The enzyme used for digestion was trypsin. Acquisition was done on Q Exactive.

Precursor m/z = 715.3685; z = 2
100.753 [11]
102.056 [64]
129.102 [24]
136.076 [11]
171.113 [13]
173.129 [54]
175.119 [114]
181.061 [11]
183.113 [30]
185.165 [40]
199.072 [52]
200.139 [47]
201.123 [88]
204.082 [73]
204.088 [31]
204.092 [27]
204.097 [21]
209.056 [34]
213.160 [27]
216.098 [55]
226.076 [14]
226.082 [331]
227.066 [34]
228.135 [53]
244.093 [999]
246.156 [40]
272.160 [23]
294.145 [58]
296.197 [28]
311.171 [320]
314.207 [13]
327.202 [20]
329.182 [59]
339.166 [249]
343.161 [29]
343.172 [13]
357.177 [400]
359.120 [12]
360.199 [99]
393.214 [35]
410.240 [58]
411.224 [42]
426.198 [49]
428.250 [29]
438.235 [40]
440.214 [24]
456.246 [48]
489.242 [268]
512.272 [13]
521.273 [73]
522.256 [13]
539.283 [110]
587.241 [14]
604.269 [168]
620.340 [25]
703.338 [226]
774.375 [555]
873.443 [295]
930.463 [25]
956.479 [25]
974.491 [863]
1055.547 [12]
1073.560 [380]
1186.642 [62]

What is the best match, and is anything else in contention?
ENIVTVAVDENAR
Posterior probability: 99%

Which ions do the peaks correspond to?
175.119  y1 +R
246.156  y2 +A
360.199  y3 +N
489.242  y4 +E
604.269  y5 +D
703.338  y6 +V
774.375  y7 +A
873.443  y8 +V
974.491  y9 +T
1073.560  y10 +V
1186.642  y11 +I
244.093  b2 +EN
357.177  b3 +I
456.246  b4 +V
343.172  y3-NH3
587.241  y5-NH3
956.479  y9-H2O
1055.547  y10-H2O
226.082  b2-H2O
227.066  b2-NH3
339.166  b3-H2O
438.235  b4-H2O
539.283  b5-H2O
102.056  a1
216.098  a2
329.182  a3
428.250  a4
171.113  VA internal
173.129  VT-CO internal
183.113  VT-H2O internal
185.165  IV-CO internal
200.139  NI-CO internal
201.123  VT internal
213.160  IV internal
228.135  NI internal
272.160  TVA internal
296.197  IVT-H2O internal
314.207  IVT internal
327.202  NIV internal
359.120  DEN internal

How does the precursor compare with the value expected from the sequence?
We calculate m/z 715.3677, so the error is +1.1 ppm.